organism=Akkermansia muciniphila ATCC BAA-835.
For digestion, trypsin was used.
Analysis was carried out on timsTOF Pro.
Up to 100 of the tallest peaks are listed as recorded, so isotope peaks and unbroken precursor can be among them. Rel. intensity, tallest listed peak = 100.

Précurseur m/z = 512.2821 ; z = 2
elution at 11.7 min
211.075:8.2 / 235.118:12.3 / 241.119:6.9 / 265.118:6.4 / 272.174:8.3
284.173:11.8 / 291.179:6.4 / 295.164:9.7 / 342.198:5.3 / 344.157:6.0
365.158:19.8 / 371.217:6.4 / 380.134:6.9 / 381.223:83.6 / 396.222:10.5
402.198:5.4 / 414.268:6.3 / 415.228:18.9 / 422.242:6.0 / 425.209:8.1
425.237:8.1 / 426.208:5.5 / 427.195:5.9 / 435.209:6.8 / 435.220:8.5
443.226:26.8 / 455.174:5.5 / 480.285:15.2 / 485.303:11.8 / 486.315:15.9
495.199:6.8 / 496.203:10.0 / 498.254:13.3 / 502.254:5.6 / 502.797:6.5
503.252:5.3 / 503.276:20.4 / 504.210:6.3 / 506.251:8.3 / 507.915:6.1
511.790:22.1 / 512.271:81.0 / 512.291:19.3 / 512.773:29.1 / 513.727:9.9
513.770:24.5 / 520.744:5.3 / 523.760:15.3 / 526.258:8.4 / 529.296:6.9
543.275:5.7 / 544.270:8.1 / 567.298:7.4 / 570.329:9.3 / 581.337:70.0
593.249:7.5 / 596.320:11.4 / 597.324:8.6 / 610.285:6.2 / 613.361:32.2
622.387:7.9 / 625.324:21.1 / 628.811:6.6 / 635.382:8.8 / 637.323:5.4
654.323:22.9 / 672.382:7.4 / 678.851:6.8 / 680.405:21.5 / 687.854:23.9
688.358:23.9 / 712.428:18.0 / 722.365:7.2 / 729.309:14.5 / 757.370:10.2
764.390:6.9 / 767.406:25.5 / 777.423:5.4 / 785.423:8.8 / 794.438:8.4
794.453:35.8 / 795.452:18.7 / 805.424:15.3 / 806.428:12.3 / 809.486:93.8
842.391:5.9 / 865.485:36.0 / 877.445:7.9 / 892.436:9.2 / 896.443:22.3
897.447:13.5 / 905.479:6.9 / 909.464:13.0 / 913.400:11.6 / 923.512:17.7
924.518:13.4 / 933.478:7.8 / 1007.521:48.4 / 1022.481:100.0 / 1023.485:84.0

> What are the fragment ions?
284.173 y(2) +HK; 381.223 y(3) +P; 480.285 y(4) +V; 581.337 y(5) +T; 291.179 y(5)(2+); 680.405 y(6) +V; 794.453 y(7) +N; 865.485 y(8) +A; 344.157 b(4); 443.226 b(5) +V; 544.270 b(6) +T; 877.445 b(9) +VPH; 777.423 y(7)-NH3; 905.479 y(9)-NH3; 425.209 b(5)-H2O; 526.258 b(6)-H2O; 625.324 b(7)-H2O; 415.228 a(5); 503.276 precursor-H2O(2+); 795.452 y(7) 13C

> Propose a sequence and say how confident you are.
TGANVTVPHK (0.99)

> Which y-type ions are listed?
y2, y3, y4, y5, y6, y7 and y8.

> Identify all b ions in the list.
b4, b5, b6 and b9.

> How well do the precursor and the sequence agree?
m/z calculated: 512.2827. Resulting error: -1.2 ppm.

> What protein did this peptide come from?
Shikimate dehydrogenase (NADP(+)) (aroE, B2UNR8), residues 79 to 88.